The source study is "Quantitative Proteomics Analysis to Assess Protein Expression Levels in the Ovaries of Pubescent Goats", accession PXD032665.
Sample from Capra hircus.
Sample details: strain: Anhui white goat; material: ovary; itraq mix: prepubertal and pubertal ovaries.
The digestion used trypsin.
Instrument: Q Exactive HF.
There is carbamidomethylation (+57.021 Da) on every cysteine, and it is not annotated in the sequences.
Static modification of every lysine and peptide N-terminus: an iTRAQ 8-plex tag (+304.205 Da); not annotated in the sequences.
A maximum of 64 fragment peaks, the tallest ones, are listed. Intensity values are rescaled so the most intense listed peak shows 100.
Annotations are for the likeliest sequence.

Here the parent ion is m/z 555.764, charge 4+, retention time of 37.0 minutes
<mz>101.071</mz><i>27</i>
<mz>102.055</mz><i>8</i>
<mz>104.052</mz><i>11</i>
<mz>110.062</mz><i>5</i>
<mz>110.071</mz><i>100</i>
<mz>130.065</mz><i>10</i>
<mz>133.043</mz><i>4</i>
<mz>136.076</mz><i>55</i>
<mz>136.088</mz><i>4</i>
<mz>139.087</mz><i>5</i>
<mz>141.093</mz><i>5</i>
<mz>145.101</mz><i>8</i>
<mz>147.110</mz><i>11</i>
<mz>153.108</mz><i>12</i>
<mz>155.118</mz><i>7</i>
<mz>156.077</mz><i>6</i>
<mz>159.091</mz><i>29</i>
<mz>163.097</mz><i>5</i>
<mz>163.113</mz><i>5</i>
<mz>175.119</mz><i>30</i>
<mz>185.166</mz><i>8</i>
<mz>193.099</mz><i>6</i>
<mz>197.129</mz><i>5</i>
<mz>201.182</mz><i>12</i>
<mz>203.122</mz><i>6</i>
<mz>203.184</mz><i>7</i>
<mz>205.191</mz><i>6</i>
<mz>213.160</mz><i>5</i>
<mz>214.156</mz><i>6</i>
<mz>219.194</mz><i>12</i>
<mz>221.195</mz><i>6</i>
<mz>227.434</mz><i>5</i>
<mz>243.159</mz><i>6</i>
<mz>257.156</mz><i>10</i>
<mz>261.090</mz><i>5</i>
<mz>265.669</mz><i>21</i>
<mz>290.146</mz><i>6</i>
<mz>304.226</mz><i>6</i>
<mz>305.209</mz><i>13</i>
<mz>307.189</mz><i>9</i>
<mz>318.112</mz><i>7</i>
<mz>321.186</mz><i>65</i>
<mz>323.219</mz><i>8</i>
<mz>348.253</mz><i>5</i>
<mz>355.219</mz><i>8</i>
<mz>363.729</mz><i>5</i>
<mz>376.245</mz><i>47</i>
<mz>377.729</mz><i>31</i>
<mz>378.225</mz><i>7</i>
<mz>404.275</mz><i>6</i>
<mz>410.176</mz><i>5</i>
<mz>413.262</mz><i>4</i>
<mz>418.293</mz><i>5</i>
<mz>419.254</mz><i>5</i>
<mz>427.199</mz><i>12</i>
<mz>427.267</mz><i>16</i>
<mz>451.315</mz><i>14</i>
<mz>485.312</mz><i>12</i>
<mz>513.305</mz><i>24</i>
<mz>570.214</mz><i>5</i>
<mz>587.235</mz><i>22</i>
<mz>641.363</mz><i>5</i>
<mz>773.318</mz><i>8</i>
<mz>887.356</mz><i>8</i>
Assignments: 101.071 = Q immonium | 102.055 = E immonium | 104.052 = M immonium | 110.071 = H immonium | 133.043 = C(cam) immonium | 136.076 = Y immonium | 159.091 = W immonium | 175.119 = y1 | 185.166 = int. LV-CO | 213.160 = int. LV | 257.156 = b2²⁺ | 261.090 = int. ME | 290.146 = y2 | 318.112 = int. MEG | 321.186 = b3²⁺ | 348.253 = a1 | 376.245 = b1 | 377.729 = b4²⁺ | 410.176 = y3-NH3 | 427.199 = y3 | 427.267 = b5²⁺ | 485.312 = a2 | 513.305 = b2 | 570.214 = y4-NH3 | 587.235 = y4 | 641.363 = b3 | 773.318 = y5 | 887.356 = y6
Potential peptides:
- AHQLVMEGYNWCHDR	high, 99%
Matched intensity: 68%
Cleavages seen: 11 of 14
Order not shown by the fragments: M6-Y9